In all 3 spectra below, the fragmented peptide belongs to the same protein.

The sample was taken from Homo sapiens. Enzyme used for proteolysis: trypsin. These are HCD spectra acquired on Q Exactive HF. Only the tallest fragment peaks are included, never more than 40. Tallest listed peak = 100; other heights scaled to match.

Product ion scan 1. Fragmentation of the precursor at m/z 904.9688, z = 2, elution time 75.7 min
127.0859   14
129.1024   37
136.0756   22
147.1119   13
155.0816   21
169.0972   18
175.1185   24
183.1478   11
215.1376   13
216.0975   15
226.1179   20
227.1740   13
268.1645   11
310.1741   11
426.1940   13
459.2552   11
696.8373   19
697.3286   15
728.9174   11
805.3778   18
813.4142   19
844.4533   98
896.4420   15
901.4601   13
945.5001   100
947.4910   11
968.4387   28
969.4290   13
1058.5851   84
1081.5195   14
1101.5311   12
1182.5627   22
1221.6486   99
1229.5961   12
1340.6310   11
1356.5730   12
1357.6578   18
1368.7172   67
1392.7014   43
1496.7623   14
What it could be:
1) GPASQFYITPSTSLSPR 99%
Fragment ions: 945.5001: y(9), 1221.6486: y(11), 844.4533: y(8), 1058.5851: y(10), 1368.7172: y(12), 175.1185: y(1), 136.0756: imm Y, 155.0816: b(2), 226.1179: b(3), 169.0972: internal-PA, 896.4420: parent-NH3++, 216.0975: internal-SQ, 1496.7623: y(13), 127.0859: a(2), 215.1376: internal-IT

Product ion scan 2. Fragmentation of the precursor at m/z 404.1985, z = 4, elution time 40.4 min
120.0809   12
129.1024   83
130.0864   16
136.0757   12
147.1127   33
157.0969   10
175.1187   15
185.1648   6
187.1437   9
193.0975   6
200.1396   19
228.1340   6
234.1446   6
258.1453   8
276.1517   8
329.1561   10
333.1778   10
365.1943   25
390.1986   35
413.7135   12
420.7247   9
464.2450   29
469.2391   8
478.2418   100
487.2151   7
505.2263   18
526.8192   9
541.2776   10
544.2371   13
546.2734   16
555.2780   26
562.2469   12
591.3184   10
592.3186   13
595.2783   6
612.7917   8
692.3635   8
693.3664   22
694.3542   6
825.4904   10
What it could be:
1) DRGPFRPEPGDGGEK 99%
Fragment ions: 478.2418: b(8)++, 129.1024: y(1)-H2O, 390.1986: y(4), 147.1127: y(1), 555.2780: b(10)++, 365.1943: b(6)++, 505.2263: y(5), 130.0864: y(1)-NH3, 546.2734: b(10)-H2O++, 544.2371: y(6)-H2O, 562.2469: y(6), 120.0809: imm F, 329.1561: b(3), 333.1778: y(3), 258.1453: y(2)-H2O, 469.2391: b(8)-H2O++, 612.7917: b(11)++, 276.1517: y(2), 487.2151: y(5)-H2O

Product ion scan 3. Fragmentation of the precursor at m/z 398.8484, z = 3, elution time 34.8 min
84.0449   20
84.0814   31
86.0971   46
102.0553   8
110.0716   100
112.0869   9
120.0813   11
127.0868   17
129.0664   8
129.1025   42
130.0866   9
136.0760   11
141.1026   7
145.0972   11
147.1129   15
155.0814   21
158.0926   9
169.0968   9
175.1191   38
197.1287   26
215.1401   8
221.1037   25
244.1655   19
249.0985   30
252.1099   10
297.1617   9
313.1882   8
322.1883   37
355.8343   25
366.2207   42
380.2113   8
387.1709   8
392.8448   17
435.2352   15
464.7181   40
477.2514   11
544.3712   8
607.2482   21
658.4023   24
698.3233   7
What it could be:
1) EHGYDRDFR 99%
Fragment ions: 110.0716: imm H, 464.7181: y(7)++, 175.1191: y(1), 322.1883: y(2), 249.0985: b(2)-H2O, 355.8343: y(8)+++, 84.0449: imm E-H2O, 392.8448: parent-H2O+++, 120.0813: imm F, 136.0760: imm Y, 297.1617: y(4)++, 158.0926: y(1)-NH3, 112.0869: imm R-NH3, 102.0553: a(1)

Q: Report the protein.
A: YLP motif-containing protein 1 (YLPM1, P49750).